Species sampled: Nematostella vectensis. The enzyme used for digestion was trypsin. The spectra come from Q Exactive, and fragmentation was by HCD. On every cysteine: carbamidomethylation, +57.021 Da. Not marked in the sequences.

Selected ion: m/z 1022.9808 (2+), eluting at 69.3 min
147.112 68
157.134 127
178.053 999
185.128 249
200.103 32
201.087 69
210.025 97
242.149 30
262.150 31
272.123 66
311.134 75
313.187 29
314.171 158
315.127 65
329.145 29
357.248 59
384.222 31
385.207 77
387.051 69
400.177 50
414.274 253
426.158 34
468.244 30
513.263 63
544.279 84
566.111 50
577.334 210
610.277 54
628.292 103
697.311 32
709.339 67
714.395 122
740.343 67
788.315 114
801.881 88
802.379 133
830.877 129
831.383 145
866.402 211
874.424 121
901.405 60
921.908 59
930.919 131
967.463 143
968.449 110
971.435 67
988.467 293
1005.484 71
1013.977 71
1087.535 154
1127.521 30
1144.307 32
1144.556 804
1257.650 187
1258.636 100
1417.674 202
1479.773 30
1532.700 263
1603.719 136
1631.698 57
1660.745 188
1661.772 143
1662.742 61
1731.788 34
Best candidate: LAEAGADCIGVNCHYGPIK
ID confidence: firm, 99%
Elemental formula: C87H137N25O28S2; Monoisotopic mass: 2043.9506 Da; Matched intensity: 70%; Backbone bonds with an ion: 16 of 18; From protein: Hcy-binding domain-containing protein (NEMVEDRAFT_v1g236455, A7RLS1); Protein positions: 199-217; Taxon: Nematostella vectensis; Order taken from the database: L1-A2, P17-I18
Peak labels: 147.11 y1 | 157.13 a2 | 185.13 b2 | 200.10 internal AGA | 201.09 internal AE | 272.12 internal AEA | 314.17 b3 | 315.13 internal AGAD | 329.15 internal AEAG | 357.25 y3 | 384.22 internal IGVN | 385.21 b4 | 414.27 y4 | 513.26 b6 | 544.28 y9++ | 577.33 y5 | 610.28 b7-H2O | 628.29 b7 | 709.34 y12++ | 714.40 y6 | 788.32 b8 | 802.38 y14++ | 830.88 y15++ | 831.38 y15++ M+1 | 866.40 y16++ | 874.42 y7 | 901.41 b9 | 921.91 y17-H2O++ | 930.92 y17++ | 971.44 y8-NH3 | 988.47 y8 | 1013.98 precursor-H2O++ | 1087.54 y9 | 1127.52 y10-NH3 | 1144.56 y10 | 1257.65 y11 | 1417.67 y12 | 1532.70 y13 | 1603.72 y14 | 1631.70 b15 | 1660.75 y15 | 1731.79 y16